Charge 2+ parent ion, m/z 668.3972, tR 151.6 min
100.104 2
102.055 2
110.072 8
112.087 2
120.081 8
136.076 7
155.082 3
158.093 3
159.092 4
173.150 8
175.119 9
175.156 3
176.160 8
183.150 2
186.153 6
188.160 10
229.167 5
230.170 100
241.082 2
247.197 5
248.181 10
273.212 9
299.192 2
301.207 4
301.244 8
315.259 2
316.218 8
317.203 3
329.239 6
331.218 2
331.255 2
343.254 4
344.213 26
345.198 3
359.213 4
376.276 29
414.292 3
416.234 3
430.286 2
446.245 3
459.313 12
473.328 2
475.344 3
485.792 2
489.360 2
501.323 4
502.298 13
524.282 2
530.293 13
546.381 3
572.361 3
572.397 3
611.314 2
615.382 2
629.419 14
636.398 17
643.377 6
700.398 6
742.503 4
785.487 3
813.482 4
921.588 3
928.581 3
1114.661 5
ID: (+229.16)-NWLGLM(+15.99)K(+229.16) [very high, 98%]
Modified residues: a TMT 6/10/11-plex tag on the N-terminus, oxidation on M6 and a TMT 6/10/11-plex tag on K7
Chemical formula: C56[13C]8H104N12[15N]2O14S
Calculated monoisotopic mass: 1334.7786 Da
Error: +0.9 ppm
Bond coverage: 6 of 6
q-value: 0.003
Observed mass: 1334.780 Da
Order not fixed by the main ion series: none
Peak identities:
mz,ion
159.092,imm W
230.170,tag ion
316.218,a1
344.213,b1
376.276,y1
459.313,y2-64
502.298,a2
530.293,b2
572.397,y3-64
615.382,a3
629.419,y4-64
636.398,y3
643.377,b3
700.398,b4
742.503,y5-64
785.487,a5
813.482,b5
928.581,y6-64

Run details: Protease: trypsin. Instrument: Q Exactive HF, HCD.